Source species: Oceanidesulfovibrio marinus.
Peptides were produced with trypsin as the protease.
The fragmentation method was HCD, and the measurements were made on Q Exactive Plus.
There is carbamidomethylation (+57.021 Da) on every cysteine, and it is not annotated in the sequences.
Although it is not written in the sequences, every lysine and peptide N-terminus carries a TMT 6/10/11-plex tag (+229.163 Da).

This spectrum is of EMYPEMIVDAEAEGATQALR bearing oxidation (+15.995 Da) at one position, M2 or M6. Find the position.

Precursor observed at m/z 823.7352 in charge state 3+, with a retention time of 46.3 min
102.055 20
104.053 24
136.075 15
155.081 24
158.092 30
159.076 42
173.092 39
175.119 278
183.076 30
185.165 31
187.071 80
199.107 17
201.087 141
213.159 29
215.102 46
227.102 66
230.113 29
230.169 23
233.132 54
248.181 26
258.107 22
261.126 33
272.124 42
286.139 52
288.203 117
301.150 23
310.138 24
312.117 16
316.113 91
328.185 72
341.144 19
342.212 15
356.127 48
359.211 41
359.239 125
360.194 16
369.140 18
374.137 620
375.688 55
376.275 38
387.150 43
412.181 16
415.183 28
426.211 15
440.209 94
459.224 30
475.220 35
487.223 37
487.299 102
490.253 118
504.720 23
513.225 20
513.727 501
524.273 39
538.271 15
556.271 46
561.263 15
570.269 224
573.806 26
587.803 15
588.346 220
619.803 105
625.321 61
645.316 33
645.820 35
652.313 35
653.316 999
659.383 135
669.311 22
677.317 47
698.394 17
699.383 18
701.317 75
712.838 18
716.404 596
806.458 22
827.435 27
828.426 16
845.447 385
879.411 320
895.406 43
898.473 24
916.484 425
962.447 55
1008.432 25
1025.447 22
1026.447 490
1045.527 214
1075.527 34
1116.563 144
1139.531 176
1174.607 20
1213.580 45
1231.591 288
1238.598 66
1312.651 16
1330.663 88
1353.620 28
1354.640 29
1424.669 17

Checked against b2 at 490.253, b3 at 653.316 and b5 at 879.411: M6 fits, no fit for M2. EMYPEM[Oxidation]IVDAEAEGATQALR, with M6 as the site.

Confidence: confident, 99%
Marked peaks:
* 653.32 = b3
* 374.14 = int. PEM[Oxidation]
* 716.40 = y7
* 1026.45 = b6
* 916.48 = y9
* 845.45 = y8
* 879.41 = b5
* 1231.59 = y12
* 175.12 = y1
* 588.35 = y5
* 1045.53 = y10
* 1139.53 = b7
* 1116.56 = y11
* 201.09 = int. AE
* 659.38 = y6
* 359.24 = y3
* 490.25 = b2
* 288.20 = y2
* 487.30 = y4
* 316.11 = int. DAE
* 1330.66 = y13
* 187.07 = int. DA
* 701.32 = int. PEM[Oxidation]IVD
* 328.19 = int. IVD
* 1238.60 = b8
* 227.10 = int. PE
* 625.32 = a3
* 962.45 = b6-CH4SO
* 233.13 = int. M[Oxidation]I-CO
* 286.14 = int. VDA
* 356.13 = int. PEM[Oxidation]-H2O
* 215.10 = int. VD
* 1213.58 = y12-H2O
* 387.15 = int. DAEA
* 159.08 = int. DA-CO
* 272.12 = int. AEA
* 359.21 = b1
* 173.09 = int. AT
* 487.22 = int. PEM[Oxidation]I
* 475.22 = int. M[Oxidation]IVD
* 1075.53 = b7-CH4SO
* 261.13 = int. M[Oxidation]I
* 185.17 = int. IV-CO
* 183.08 = int. AE-H2O
* 158.09 = y1-NH3
* 230.11 = int. TQ
* 213.16 = int. IV
* 415.18 = int. VDAE
* 1353.62 = b9
* 827.44 = y8-H2O
* 1008.43 = b6-H2O
* 104.05 = M immonium
* 898.47 = y9-H2O
* 155.08 = int. AT-H2O
* 301.15 = int. ATQ
* 230.17 = intact tag
* 258.11 = int. AEG
* 102.06 = E immonium
* 1174.61 = b8-CH4SO
* 699.38 = y7-NH3
* 698.39 = y7-H2O
* 1424.67 = b10
* 199.11 = int. PE-CO
* 360.19 = int. M[Oxidation]IV
* 1312.65 = y13-H2O
* 828.43 = y8-NH3
* 136.08 = Y immonium
* 342.21 = y3-NH3